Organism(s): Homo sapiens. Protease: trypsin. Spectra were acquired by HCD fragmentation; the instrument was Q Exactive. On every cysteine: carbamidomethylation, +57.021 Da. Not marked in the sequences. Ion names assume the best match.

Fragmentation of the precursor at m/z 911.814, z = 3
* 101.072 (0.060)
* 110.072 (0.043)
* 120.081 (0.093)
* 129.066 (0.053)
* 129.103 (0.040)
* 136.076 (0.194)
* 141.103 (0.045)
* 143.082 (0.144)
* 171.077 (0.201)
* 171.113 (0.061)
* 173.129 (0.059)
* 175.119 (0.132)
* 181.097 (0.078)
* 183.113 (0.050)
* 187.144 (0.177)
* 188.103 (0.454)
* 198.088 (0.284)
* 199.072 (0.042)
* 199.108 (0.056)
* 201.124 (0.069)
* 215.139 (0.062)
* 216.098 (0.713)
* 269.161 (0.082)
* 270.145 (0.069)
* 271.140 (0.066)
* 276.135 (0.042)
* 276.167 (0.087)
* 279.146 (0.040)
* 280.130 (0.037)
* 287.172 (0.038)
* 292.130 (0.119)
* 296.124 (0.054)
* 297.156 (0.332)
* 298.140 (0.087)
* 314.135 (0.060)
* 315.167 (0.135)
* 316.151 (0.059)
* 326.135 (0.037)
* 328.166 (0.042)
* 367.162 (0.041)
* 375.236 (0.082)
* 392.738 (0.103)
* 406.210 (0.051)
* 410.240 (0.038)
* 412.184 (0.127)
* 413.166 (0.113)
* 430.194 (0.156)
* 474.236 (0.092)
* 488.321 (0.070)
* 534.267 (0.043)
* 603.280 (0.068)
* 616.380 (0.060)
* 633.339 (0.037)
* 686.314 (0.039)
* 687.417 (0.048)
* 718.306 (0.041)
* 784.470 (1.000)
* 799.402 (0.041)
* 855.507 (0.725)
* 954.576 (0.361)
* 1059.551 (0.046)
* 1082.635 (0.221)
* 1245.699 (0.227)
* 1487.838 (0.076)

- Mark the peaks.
  175.119  y1
276.167  y2
375.236  y3
488.321  y4
616.380  y5
687.417  y6
784.470  y7
392.738  y7²⁺
855.507  y8
954.576  y9
1082.635  y10
1245.699  y11
1487.838  y12
216.098  b2
315.167  b3
430.194  b4
198.088  b2-H2O
199.072  b2-NH3
297.156  b3-H2O
298.140  b3-NH3
412.184  b4-H2O
413.166  b4-NH3
188.103  a2
287.172  a3
171.113  internal VA
173.129  internal TV-CO
181.097  internal PT-H2O
183.113  internal TV-H2O
187.144  internal TL-CO
199.108  internal PT
201.124  internal TV
215.139  internal TL
276.135  internal FQ
292.130  internal YQ
296.124  internal DPT-H2O
314.135  internal DPT
316.151  internal TVD
406.210  internal K[GG]Y
410.240  internal PAQL
474.236  internal PTFQ
534.267  internal K[GG]YQ
603.280  internal PTFQE
633.339  internal K[GG]YQV
101.072  imm Q
120.081  imm F
136.076  imm Y

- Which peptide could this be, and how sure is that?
    NTVDPTFQETLK[GG]YQVAPAQLVTR	99%

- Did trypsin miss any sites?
  There are none.

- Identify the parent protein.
  Synaptotagmin-like protein 3 (SYTL3, Q4VX76), residues 368 to 390.